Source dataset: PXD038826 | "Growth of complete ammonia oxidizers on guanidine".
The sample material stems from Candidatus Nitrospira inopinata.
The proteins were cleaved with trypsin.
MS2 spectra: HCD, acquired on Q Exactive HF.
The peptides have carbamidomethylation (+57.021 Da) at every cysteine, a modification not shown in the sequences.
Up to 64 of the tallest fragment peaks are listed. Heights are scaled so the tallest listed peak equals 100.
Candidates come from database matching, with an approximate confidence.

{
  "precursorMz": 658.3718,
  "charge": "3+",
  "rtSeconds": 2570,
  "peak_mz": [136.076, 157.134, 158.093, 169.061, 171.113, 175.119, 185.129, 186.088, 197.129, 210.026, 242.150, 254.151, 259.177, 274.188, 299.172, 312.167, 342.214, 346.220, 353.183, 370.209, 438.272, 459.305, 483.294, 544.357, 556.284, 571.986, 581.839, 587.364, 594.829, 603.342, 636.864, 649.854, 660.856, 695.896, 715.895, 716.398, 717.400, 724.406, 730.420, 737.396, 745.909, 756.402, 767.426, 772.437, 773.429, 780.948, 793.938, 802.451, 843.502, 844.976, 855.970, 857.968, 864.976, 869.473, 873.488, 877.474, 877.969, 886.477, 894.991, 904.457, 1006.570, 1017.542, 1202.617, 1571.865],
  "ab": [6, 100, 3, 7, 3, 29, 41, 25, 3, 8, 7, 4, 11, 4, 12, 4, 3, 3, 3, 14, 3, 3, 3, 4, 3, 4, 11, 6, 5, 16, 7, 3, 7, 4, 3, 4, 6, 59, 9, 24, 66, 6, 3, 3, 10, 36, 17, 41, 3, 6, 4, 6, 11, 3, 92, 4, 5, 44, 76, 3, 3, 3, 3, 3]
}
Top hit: AIGQIGLDRYLGEQIK(+43.01)R
Reliability: 0.90
Elemental formula: C86H145N27O26; Taxon: Candidatus Nitrospira; Precursor neutral mass: 1972.094 Da; Residues whose order the peaks leave open: A1-I2, R9-L11, G12-E13
Assigned peaks: {"136.076": "immonium Y", "157.134": "a2", "158.093": "y1-NH3", "171.113": "int(IG)", "175.119": "y1", "185.129": "b2", "186.088": "int(GQ)", "242.150": "b3", "299.172": "int(IGQ)", "342.214": "a4", "346.220": "y2", "353.183": "b4-NH3", "370.209": "b4", "459.305": "y3", "483.294": "b5", "587.364": "y4", "594.829": "y9-NH3 2+", "603.342": "y9 2+", "660.856": "y10 2+", "717.400": "y11 2+", "737.396": "y12-NH3 2+", "745.909": "y12 2+", "756.402": "y6-NH3", "773.429": "y6", "793.938": "y13-NH3 2+", "802.451": "y13 2+", "857.968": "y14-NH3 2+", "886.477": "y15-NH3 2+", "894.991": "y15 2+"}